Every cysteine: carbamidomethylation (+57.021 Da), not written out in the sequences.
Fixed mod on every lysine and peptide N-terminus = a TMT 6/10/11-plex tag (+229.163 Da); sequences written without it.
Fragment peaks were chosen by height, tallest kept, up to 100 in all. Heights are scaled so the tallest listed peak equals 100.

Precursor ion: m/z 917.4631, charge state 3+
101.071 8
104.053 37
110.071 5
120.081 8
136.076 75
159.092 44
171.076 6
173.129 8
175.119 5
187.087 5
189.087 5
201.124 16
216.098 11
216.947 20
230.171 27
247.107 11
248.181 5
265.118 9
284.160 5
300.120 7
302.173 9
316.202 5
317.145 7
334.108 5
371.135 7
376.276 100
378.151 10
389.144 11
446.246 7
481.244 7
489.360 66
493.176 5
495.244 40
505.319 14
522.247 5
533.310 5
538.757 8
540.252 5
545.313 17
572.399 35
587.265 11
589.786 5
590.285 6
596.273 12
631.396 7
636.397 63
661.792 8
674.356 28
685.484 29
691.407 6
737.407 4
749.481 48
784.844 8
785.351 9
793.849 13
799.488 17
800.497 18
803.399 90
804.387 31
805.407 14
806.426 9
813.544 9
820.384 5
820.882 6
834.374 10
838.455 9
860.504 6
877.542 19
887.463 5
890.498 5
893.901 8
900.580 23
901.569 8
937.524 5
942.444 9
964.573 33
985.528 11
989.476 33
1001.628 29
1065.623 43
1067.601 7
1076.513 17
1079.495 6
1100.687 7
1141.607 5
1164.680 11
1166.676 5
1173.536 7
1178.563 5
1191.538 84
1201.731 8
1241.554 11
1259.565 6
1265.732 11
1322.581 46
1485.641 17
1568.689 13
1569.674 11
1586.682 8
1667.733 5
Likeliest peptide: SEVEEWSDMYTVTSQLM[Oxidation]LK (confidence 99%)
Theoretical neutral mass: 2749.3596 Da
Precursor error: +2.9 ppm
Share of listed intensity explained: 69%
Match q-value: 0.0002
Source protein: Cell adhesion molecule 1 (Cadm1, Q6AYP5)
Organism: Rattus norvegicus
Residues whose order the peaks leave open: S1-E2
Interpreted peaks:
376.276 y1
489.360 y2
636.397 y3
749.481 y4
877.542 y5
964.573 y6
1065.623 y7
533.310 y7²⁺
1164.680 y8
1265.732 y9
446.246 b2
545.313 b3
674.356 b4
803.399 b5
989.476 b6
1076.513 b7
1191.538 b8
1322.581 b9
1485.641 b10
1586.682 b11
572.399 y3-CH4SO
685.484 y4-CH4SO
813.544 y5-CH4SO
860.504 y5-NH3
1100.687 y8-CH4SO
1201.731 y9-CH4SO
1173.536 b8-H2O
1568.689 b11-H2O
1667.733 b12-H2O
171.076 int. TS-H2O
173.129 int. TV-CO
189.087 int. TS
201.124 int. TV
216.098 int. SQ
247.107 int. YT-H2O
265.118 int. YT
284.160 int. TVT-H2O
302.173 int. TVT
317.145 int. TSQ
334.108 int. SDM
371.135 int. WSD-H2O
389.144 int. WSD
101.071 imm(Q)
104.053 imm(M)
136.076 imm(Y)
159.092 imm(W)
230.171 whole tag
Looks chimeric with: WGDAGAEYVVESTGNFTTMEK (3+, m/z 917.45): y2 505.319, y4 737.407, y5 838.455, y6 985.528, b8 1079.495, b9 1178.563

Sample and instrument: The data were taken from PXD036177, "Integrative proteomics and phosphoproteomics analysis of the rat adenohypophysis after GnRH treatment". This one is from Rattus norvegicus. Experimental condition: material: adenohypophysis; multiplexed conditions: negative control and GnRH (gonadorelin) treated. Enzyme used for proteolysis: trypsin. Spectra were recorded on Q Exactive HF using HCD fragmentation.